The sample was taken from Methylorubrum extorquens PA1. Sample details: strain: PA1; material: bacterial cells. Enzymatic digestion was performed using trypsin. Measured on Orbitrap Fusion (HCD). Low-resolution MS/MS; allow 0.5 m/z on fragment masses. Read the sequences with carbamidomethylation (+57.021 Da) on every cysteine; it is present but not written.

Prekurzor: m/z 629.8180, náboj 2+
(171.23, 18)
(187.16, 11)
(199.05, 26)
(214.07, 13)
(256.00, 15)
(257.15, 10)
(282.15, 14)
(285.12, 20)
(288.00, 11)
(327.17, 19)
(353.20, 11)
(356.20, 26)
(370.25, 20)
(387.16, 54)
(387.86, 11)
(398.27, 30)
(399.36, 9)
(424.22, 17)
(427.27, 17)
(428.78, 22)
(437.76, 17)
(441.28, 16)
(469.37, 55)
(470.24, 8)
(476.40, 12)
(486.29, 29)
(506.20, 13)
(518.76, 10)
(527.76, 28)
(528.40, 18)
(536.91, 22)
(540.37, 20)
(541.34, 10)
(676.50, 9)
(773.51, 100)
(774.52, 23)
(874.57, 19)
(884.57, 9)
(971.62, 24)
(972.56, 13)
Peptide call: ADTPTPTVEATR (99%)
Mods: none; Chemical formula: C52H87N15O21; Monoisotopic mass: 1257.6201 Da; Error: +1.1 ppm; Intensity explained: 41%; Bond coverage: 6 of 11; Protein match: UPF0434 protein BK022_18680 (BK022_18680, A0A1S1P316); Protein's organism: Methylorubrum extorquens; Neutral mass: 1257.621 Da; Order taken from the database: A1-D2, T7-V8, E9-R12
Ions assigned: 187.16 b2+, 288.00 b3+, 387.16 y7++, 437.76 y8++, 476.40 y4+, 486.29 b5+, 536.91 y10++, 676.50 y6+, 773.51 y7+, 774.52 y7+ iso1, 874.57 y8+, 971.62 y9+, 972.56 y9+ iso1